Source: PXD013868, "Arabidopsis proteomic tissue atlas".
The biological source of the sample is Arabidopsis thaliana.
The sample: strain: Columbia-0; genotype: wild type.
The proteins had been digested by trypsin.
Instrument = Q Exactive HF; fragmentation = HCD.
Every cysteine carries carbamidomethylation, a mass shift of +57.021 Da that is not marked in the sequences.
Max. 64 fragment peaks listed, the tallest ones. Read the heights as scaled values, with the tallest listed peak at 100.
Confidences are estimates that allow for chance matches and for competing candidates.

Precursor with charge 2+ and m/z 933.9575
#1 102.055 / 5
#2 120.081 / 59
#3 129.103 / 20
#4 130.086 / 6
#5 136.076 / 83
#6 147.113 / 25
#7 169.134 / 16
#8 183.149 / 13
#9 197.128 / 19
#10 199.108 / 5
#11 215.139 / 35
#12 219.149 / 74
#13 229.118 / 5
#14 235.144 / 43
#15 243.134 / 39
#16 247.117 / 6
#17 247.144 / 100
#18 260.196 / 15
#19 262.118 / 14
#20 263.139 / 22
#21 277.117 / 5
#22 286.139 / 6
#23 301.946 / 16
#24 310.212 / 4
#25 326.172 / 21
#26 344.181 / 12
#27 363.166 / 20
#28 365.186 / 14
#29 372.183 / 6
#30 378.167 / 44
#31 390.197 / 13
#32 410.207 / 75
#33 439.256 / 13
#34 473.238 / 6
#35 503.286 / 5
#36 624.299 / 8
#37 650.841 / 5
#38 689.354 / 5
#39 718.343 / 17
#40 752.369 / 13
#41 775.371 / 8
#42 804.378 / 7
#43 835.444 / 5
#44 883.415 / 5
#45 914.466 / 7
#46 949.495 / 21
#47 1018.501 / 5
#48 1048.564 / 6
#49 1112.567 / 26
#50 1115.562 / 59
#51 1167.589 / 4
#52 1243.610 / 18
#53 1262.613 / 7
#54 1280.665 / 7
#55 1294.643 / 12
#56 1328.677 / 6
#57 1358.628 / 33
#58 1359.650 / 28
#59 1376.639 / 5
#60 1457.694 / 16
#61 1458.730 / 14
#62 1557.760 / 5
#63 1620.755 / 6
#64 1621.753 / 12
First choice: FVYVDMYNTLM(+15.99)DVIK - 0.99
Modified residues: oxidation on M11 | Chemical formula: C86H131N17O25S2 | Theoretical neutral mass: 1865.8943 Da | Precursor error: +3.3 ppm | Share of listed intensity explained: 62% | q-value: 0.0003 | Stretches of unproven order: F1-V2, T9-V13
Marked peaks:
120.081  imm. F
129.103  y(1)-H2O
130.086  y(1)-NH3
136.076  imm. Y
147.113  y(1)
197.128  int. TL-H2O
215.139  int. TL
219.149  a(2)
235.144  int. VY-CO
247.144  b(2)
260.196  y(2)
263.139  int. VY
378.167  int. YVD
410.207  b(3)
624.299  b(5)
835.444  y(7)
949.495  y(8)
1048.564  y(9)-CH4SO
1112.567  y(9)
1243.610  y(10)
1358.628  y(11)
1457.694  y(12)
1620.755  y(13)